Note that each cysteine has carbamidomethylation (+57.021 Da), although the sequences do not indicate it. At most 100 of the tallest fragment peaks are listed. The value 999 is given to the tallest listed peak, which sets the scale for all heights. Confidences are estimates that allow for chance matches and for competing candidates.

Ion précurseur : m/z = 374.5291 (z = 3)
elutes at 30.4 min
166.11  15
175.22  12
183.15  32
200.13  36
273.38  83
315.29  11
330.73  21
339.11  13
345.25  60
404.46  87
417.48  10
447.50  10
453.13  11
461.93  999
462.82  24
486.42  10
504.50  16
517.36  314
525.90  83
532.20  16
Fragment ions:
183.15  b2-NH3
200.13  b2
273.38  y4²⁺
404.46  y6²⁺
461.93  y7²⁺
525.90  y8²⁺
Candidate: AQDFDTLRR (prob. 99%)
Elemental formula: C47H76N16O16 | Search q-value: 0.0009 | Measured neutral mass: 1120.565 Da | Residues the ladder does not order: F4-D5, T6-R9

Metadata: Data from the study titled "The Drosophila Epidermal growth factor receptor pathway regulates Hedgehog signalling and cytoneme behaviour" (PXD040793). Species of origin: Drosophila melanogaster. Experimental condition: material: whole larvae; genotype: act-Gal4, Gal80ts > UAS-Ihog-RFP; treatment: RFP-Trap pull-down of Ihog-RFP; time: 18 h transgene expression; extract: RFP-Trap immunoprecipitate. Proteins were cut into peptides with trypsin. MS/MS on LTQ Orbitrap Velos, fragmentation by CID. Fragment m/z values are accurate only to about 0.5.